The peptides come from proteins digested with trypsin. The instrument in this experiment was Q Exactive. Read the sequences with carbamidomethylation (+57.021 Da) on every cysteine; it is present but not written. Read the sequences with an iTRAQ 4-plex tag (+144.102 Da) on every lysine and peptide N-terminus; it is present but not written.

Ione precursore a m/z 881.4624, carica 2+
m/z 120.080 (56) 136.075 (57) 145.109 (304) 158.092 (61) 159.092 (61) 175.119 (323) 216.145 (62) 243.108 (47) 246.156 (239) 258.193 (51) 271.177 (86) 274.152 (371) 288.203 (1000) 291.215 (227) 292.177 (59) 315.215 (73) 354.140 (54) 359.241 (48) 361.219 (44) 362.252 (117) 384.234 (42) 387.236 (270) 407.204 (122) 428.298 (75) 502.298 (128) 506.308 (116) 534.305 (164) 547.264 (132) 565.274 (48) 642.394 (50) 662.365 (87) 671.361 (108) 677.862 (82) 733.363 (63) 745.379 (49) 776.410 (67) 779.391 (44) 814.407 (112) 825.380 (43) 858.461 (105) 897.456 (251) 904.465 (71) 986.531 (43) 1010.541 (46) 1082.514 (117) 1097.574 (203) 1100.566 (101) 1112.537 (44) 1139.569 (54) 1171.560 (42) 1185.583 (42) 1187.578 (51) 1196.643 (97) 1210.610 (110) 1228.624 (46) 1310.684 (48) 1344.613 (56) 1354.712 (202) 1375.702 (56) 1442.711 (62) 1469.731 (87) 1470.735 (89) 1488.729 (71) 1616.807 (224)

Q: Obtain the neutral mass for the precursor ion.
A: The expression (m/z − 1.00728) × 2 evaluates to 1760.910 Da.

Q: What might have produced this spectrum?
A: {"ELFQNQLQDVN[Deamidated]LR": "secure"}

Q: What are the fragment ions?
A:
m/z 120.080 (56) [immonium F] 136.075 (57) [none] 145.109 (304) [tag ion] 158.092 (61) [y1-17] 159.092 (61) [none] 175.119 (323) [y1] 216.145 (62) [none] 243.108 (47) [internal QN] 246.156 (239) [a1] 258.193 (51) [none] 271.177 (86) [y2-17] 274.152 (371) [b1] 288.203 (1000) [y2] 291.215 (227) [none] 292.177 (59) [none] 315.215 (73) [none] 354.140 (54) [none] 359.241 (48) [a2] 361.219 (44) [none] 362.252 (117) [none] 384.234 (42) [none] 387.236 (270) [b2] 407.204 (122) [none] 428.298 (75) [none] 502.298 (128) [y4] 506.308 (116) [a3] 534.305 (164) [b3] 547.264 (132) [none] 565.274 (48) [none] 642.394 (50) [none] 662.365 (87) [b4] 671.361 (108) [none] 677.862 (82) [none] 733.363 (63) [none] 745.379 (49) [y6] 776.410 (67) [b5] 779.391 (44) [none] 814.407 (112) [none] 825.380 (43) [none] 858.461 (105) [y7] 897.456 (251) [none] 904.465 (71) [b6] 986.531 (43) [y8] 1010.541 (46) [none] 1082.514 (117) [none] 1097.574 (203) [none] 1100.566 (101) [y9] 1112.537 (44) [none] 1139.569 (54) [none] 1171.560 (42) [none] 1185.583 (42) [none] 1187.578 (51) [none] 1196.643 (97) [none] 1210.610 (110) [y10-18] 1228.624 (46) [y10] 1310.684 (48) [none] 1344.613 (56) [none] 1354.712 (202) [none] 1375.702 (56) [y11] 1442.711 (62) [none] 1469.731 (87) [none] 1470.735 (89) [none] 1488.729 (71) [none] 1616.807 (224) [none]

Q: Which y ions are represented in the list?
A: y1, y2, y4, y6, y7, y8, y9, y10 and y11.

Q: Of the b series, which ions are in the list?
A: b1, b2, b3, b4, b5 and b6.

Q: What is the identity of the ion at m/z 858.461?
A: At m/z 858.461: y7, corresponding to the last 7 residues (LQDVNLR), charge 1+.